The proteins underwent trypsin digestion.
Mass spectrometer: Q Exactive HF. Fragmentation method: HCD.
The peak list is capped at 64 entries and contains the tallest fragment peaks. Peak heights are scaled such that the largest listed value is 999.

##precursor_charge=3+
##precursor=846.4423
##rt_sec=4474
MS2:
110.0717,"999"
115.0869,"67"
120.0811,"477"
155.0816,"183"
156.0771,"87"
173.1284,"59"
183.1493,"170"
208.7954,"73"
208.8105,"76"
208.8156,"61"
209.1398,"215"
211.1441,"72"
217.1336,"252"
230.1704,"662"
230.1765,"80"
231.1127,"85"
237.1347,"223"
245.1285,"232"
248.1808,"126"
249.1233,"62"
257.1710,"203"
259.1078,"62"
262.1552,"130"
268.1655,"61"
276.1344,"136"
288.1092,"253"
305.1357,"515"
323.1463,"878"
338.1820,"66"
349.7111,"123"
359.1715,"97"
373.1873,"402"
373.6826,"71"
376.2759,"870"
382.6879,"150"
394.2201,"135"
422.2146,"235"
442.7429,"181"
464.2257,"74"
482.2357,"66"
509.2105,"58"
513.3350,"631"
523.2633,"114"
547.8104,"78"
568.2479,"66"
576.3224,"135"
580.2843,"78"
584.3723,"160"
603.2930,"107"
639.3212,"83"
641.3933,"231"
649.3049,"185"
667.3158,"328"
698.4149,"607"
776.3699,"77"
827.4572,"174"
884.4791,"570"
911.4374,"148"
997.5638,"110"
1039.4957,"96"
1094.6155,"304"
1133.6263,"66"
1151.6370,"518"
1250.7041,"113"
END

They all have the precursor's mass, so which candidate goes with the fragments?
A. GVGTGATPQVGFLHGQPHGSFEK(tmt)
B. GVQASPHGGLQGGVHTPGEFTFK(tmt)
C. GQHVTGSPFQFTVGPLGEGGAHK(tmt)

C, which is GQHVTGSPFQFTVGPLGEGGAHK(tmt). Matched b and y ions stand at 1 for A, 1 for B and 24 for C.

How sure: 99%
Peak identities:
y1	376.2759
y2	513.3350
y2^2	257.1710
y3	584.3723
y4	641.3933
y5	698.4149
y5^2	349.7111
y6	827.4572
y7	884.4791
y7^2	442.7429
y8	997.5638
y9	1094.6155
y9^2	547.8104
y10	1151.6370
y10^2	576.3224
y11	1250.7041
b3	323.1463
b4	422.2146
b5	523.2633
b6	580.2843
b7	667.3158
b8^2	382.6879
b9	911.4374
b10	1039.4957
y10-18	1133.6263
b3-18	305.1357
b7-18	649.3049
b8-18^2	373.6826
a4	394.2201
a7	639.3212
internal GP	155.0816
internal PL-28	183.1493
internal HV-28	209.1398
internal PL	211.1441
internal PF-28	217.1336
internal FT-18	231.1127
internal HV	237.1347
internal PF	245.1285
internal FT	249.1233
internal GPL	268.1655
internal FQ	276.1344
internal HVT	338.1820
internal PFQ	373.1873
imm H	110.0717
imm F	120.0811
cleaved tag	230.1704